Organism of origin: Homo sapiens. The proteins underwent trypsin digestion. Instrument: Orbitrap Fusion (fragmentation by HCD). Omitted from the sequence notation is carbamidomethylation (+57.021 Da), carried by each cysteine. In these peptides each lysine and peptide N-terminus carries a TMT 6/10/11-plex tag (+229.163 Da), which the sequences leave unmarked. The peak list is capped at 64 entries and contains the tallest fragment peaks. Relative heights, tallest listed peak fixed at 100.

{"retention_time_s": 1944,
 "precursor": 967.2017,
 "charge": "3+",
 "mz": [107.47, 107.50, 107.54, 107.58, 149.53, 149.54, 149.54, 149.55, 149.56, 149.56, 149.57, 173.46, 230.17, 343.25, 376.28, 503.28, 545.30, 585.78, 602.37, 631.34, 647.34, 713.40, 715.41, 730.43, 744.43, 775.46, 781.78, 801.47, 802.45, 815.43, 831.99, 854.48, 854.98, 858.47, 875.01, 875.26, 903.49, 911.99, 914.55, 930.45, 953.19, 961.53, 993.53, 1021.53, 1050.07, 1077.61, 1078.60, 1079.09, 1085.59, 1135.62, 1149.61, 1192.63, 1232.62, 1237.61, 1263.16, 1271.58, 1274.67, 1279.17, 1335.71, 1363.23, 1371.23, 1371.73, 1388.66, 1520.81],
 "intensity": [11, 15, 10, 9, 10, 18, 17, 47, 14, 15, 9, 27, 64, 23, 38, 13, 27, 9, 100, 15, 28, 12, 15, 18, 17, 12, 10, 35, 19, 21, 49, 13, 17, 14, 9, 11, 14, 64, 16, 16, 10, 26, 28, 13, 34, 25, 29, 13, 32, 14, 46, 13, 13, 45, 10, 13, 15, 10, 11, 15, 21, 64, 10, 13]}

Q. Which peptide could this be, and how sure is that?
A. LCQLNYTDIKDYLAQPEK
Certainty: secure, 99%

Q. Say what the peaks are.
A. 376.28 is y1 | 602.37 is y3 | 730.43 is y4 | 801.47 is y5 | 914.55 is y6 | 1077.61 is y7 | 1192.63 is y8 | 775.46 is y9++ | 831.99 is y10++ | 1279.17 is y17++ | 343.25 is b1 | 503.28 is b2 | 631.34 is b3 | 744.43 is b4 | 858.47 is b5 | 1021.53 is b6 | 1237.61 is b8 | 854.48 is b10++ | 911.99 is b11++ | 993.53 is b12++ | 1050.07 is b13++ | 1085.59 is b14++ | 1149.61 is b15++ | 713.40 is y4-NH3 | 961.53 is precursor-NH3+++ | 230.17 is tag ion | 854.98 is b10++ isotope

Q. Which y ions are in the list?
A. y1, y3, y4, y5, y6, y7, y8, y9, y10 and y17.

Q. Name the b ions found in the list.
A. b1, b2, b3, b4, b5, b6, b8, b10, b11, b12, b13, b14 and b15.

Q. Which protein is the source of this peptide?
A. NAD-capped RNA hydrolase NUDT12 (NUDT12, Q9BQG2), residues 176 to 193.

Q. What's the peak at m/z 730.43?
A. m/z 730.43 is y4: the last 4 residues (QPEK), charge 1+.